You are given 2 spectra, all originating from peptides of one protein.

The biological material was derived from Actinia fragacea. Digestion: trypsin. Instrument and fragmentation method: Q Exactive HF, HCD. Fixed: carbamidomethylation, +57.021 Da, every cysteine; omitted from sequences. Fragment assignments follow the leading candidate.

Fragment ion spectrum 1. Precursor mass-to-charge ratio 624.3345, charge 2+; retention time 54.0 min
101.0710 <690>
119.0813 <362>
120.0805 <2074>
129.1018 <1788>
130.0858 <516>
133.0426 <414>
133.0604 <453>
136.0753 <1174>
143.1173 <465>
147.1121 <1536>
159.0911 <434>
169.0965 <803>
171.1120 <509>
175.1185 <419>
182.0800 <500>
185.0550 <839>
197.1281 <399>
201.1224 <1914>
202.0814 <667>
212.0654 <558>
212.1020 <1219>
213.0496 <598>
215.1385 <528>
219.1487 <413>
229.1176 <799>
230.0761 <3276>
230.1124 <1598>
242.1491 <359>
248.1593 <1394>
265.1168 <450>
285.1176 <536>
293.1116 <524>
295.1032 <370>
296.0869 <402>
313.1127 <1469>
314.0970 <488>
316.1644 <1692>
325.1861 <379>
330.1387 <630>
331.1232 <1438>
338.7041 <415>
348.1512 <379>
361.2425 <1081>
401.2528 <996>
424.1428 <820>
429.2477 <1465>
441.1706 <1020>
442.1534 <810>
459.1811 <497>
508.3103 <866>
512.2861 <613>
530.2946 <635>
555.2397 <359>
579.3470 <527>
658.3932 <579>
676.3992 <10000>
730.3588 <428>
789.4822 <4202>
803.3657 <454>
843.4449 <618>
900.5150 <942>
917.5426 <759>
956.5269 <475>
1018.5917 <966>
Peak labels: y1+ 147.11; y2+ 248.16; y3+ 361.24; y4+ 508.31; y5+ 579.35; y6+ 676.40; y6++ 338.70; y7+ 789.48; y8+ 917.54; y9+ 1018.59; b2+ 230.08; b3+ 331.12; b4+ 459.18; y1-H2O+ 129.10; y1-NH3+ 130.09; y6-H2O+ 658.39; y8-NH3+ 900.52; b2-H2O+ 212.07; b2-NH3+ 213.05; b3-H2O+ 313.11; b3-NH3+ 314.10; b4-H2O+ 441.17; b4-NH3+ 442.15; b5-NH3+ 555.24; a2+ 202.08; int. PA 169.10; int. LT-H2O 197.13; int. TQ-H2O 212.10; int. LT 215.14; int. TQ 230.11; int. QL 242.15; int. PAF 316.16; int. LPAF 429.25; int. PAFLT 530.29; imm. Q 101.07; imm. F 120.08
Likeliest peptide: DNTQLPAFLTK
Est. probability: 0.99

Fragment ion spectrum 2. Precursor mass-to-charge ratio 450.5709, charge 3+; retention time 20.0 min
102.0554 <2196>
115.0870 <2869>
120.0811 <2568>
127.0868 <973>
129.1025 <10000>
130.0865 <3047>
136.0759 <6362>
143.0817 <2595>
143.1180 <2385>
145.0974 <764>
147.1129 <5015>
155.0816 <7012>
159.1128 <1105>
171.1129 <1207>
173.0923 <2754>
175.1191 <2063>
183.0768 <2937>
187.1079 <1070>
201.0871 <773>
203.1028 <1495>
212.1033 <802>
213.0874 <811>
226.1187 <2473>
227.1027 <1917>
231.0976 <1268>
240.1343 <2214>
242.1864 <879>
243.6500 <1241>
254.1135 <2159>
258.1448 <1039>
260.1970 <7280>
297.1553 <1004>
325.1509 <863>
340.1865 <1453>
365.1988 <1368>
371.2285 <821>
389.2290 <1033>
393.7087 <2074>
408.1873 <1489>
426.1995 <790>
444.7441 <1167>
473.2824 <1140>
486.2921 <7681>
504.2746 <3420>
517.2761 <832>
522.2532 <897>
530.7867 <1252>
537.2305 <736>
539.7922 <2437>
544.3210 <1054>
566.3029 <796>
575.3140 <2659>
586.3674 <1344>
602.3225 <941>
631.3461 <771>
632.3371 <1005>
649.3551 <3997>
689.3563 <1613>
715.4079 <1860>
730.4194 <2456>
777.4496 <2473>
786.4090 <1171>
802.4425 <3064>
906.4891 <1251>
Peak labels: y1+ 147.11; y2+ 260.20; y4+ 486.29; y4++ 243.65; y5+ 649.36; y6+ 777.45; y6++ 389.23; y7+ 906.49; y8++ 504.27; y9++ 539.79; y10++ 575.31; b2+ 201.09; y1-H2O+ 129.10; y1-NH3+ 130.09; y2-H2O+ 242.19; y3-H2O+ 371.23; y5-H2O+ 631.35; y7-H2O++ 444.74; y9-H2O++ 530.79; y10-H2O++ 566.30; y11-NH3++ 602.32; b2-H2O+ 183.08; b3-H2O+ 254.11; b4-H2O+ 325.15; b5-H2O+ 426.20; a1+ 102.06; a2+ 173.09; int. AA-CO 115.09; int. AA 143.08; int. TE-CO 203.10; int. TE-H2O 213.09; int. PE 227.10; int. TE 231.10; int. EK-H2O 240.13; int. EK 258.14; int. PEL 340.19; int. TEKY 522.25; imm. Y 136.08
Likeliest peptide: EAAATEKYPELK
Est. probability: 0.99

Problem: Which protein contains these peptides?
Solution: Uncharacterized protein LOC116290139 (LOC116290139, A0A6P8H980, Actinia tenebrosa).

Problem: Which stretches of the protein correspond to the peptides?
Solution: DNTQLPAFLTK (350-360), EAAATEKYPELK (395-406).

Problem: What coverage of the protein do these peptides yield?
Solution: Of 430 residues, they cover 23 (5%).